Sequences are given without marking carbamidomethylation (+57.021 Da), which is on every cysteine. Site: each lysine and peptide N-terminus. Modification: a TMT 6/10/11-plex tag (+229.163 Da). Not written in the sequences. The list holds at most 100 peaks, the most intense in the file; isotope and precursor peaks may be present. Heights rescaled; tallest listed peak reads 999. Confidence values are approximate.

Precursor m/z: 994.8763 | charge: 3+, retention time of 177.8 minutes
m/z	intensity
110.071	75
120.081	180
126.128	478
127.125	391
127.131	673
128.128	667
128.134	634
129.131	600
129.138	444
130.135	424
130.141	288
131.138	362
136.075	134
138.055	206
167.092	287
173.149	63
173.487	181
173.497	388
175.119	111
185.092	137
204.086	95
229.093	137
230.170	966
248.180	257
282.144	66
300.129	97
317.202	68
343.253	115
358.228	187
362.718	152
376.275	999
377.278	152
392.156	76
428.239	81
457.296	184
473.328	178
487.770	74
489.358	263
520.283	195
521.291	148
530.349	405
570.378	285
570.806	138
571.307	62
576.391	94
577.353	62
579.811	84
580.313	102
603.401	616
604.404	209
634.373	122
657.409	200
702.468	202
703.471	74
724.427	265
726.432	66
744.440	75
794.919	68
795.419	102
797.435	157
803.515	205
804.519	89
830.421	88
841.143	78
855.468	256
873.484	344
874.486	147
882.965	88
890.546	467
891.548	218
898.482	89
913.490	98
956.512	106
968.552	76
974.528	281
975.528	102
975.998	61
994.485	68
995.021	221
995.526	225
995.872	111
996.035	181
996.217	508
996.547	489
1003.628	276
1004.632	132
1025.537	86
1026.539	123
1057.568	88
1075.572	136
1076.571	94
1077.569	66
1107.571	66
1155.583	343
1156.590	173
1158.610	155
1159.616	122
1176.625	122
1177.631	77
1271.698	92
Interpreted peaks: 376.275 y1 +K; 489.358 y2 +I; 603.401 y3 +N; 702.468 y4 +V; 803.515 y5 +T; 890.546 y6 +S; 1003.628 y7 +L; 358.228 b1 +Q; 457.296 b2 +V; 570.378 b3 +L; 657.409 b4 +S; 744.440 b5 +S; 873.484 b6 +E; 974.528 b7 +T; 1075.572 b8 +T; 1176.625 b9 +T; 726.432 b5-H2O; 855.468 b6-H2O; 956.512 b7-H2O; 1057.568 b8-H2O; 1158.610 b9-H2O; 1271.698 b10-H2O; 229.093 internal NN; 300.129 internal NNA; 392.156 internal NNY; 136.075 Y immonium; 230.170 whole tag; 126.128 reporter; 127.125 reporter; 127.131 reporter; 128.128 reporter; 128.134 reporter; 129.131 reporter; 129.138 reporter; 130.135 reporter; 130.141 reporter; 131.138 reporter; 377.278 y1 M+1; 604.404 y3 M+1; 703.471 y4 M+1; 804.519 y5 M+1; 874.486 b6 M+1; 891.548 y6 M+1; 975.528 b7 M+1; 1004.632 y7 M+1; 1076.571 b8 M+1; 1077.569 b8 M+2; 1159.616 b9-H2O M+1; 1177.631 b9 M+1
Match: QVLSSETTTLNNANNYLSTVNIK (confidence 0.99)
Mods: only the fixed ones; Theoretical neutral mass: 2981.6075 Da; Share of listed intensity explained: 63%; Bond coverage: 16 of 22; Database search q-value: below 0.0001; Neutral mass: 2981.607 Da

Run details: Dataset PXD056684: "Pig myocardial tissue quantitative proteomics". Sample from Sus scrofa domesticus. Experimental condition: strain: Large White; material: myocardial tissue. enzyme=trypsin. Mass spectrometer: Orbitrap Fusion. Fragmentation method: HCD.